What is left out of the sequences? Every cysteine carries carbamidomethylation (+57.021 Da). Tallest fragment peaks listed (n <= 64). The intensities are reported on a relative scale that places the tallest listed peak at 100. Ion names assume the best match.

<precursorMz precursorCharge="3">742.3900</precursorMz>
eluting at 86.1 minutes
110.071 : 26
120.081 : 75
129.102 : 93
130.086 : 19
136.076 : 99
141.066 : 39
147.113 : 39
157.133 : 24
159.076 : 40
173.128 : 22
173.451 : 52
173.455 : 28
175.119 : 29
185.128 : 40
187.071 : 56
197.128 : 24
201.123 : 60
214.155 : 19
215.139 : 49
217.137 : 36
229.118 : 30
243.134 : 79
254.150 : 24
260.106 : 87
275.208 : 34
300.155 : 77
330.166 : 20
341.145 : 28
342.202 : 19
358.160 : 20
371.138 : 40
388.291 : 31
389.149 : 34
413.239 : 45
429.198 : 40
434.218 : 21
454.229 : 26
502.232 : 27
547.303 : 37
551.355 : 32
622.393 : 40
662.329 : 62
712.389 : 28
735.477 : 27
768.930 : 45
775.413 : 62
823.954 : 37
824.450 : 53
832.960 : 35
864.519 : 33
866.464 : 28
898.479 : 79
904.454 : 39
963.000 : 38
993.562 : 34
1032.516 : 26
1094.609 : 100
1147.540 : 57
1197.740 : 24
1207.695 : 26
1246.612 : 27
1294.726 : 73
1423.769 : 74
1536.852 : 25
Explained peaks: a2 = 157.13 | y1 = 175.12 | b2 = 185.13 | b4 = 413.24 | y3 = 434.22 | y4 = 547.30 | y5 = 662.33 | y6 = 775.41 | b8 = 866.46 | y7 = 904.45 | y8 = 1032.52 | y9 = 1147.54 | y10 = 1246.61
Possible identities: {"LALDLPENIVDQEIDLQMR": "70%", "IALDLPENIVDQEIDLQMR": "30%"}
The sequence fits with Ile and with Leu.
Observed mass: 2224.148 Da
Probable second peptide in the scan: ADLEMQIESLTEELAYLKK/3 at m/z 742.05, with y1 = 147.11 | b2 = 187.07 | y2 = 275.21 | b3 = 300.16 | y3 = 388.29 | b4 = 429.20 | y4 = 551.36 | y5 = 622.39 | y6 = 735.48 | y7 = 864.52 | y8 = 993.56 | y9 = 1094.61 | y10 = 1207.70 | y11 = 1294.73 | y12 = 1423.77 | y13 = 1536.85

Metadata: The study covers Sulfurospirillum multivorans and Sulfurospirillum cavolei NBRC 109482. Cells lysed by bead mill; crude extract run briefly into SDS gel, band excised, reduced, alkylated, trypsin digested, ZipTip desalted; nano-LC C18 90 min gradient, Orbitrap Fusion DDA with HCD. Sample conditions: material: cells; extract: crude extract, short SDS gel cleanup. Cleavage enzyme: trypsin. Instrument = Orbitrap Fusion; fragmentation = HCD.